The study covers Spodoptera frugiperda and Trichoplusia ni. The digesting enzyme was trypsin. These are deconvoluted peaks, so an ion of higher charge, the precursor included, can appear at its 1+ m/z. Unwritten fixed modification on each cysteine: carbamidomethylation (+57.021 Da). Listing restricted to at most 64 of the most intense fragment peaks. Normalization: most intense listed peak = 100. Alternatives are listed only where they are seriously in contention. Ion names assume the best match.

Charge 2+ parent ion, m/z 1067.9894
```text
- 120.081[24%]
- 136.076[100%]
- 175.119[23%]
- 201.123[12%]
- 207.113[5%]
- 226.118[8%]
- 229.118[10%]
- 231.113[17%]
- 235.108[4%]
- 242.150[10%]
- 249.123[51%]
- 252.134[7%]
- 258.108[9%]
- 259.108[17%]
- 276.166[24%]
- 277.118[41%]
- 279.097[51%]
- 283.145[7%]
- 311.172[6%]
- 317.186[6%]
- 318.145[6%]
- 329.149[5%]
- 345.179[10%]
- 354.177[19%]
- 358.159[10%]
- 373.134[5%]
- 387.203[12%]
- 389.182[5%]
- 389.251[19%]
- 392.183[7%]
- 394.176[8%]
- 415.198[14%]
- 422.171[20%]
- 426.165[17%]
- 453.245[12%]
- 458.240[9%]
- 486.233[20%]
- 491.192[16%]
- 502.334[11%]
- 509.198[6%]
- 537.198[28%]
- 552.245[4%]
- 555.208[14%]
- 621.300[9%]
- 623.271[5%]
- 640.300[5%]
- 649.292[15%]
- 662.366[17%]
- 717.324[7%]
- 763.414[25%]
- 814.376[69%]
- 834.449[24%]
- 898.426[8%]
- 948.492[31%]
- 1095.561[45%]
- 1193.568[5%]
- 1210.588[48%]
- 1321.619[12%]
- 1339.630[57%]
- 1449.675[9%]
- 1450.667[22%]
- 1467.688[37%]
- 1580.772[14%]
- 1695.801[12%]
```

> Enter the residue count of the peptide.
A total of 17 residues.

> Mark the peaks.
y1 +R: 175.119
y2 +T: 276.166
y3 +L: 389.251
y4 +L: 502.334
y5 +C: 662.366
y6 +T: 763.414
y7 +A: 834.449
y8 +N: 948.492
y9 +F: 1095.561
y10 +D: 1210.588
y11 +Q(+0.98): 1339.630
y12 +Q: 1467.688
y13 +L: 1580.772
y14 +D: 1695.801
b2 +EF: 277.118
b4 +YD: 555.208
y10-NH3: 1193.568
y11-H2O: 1321.619
y12-H2O: 1449.675
y12-NH3: 1450.667
b2-H2O: 259.108
b3-H2O: 422.171
b4-H2O: 537.198
a2: 249.123
int. DL-CO: 201.123
int. DL: 229.118
int. LQ: 242.150
int. QQ(+0.98): 258.108
int. YD: 279.097
int. QQ(+0.98)D: 373.134
int. CLL: 387.203
int. YDL: 392.183
int. FYD: 426.165
Imm-F: 120.081
Imm-Y: 136.076

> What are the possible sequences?
EFYDLQQ(+0.98)DFNATCLLTR
Chance of being right: 98%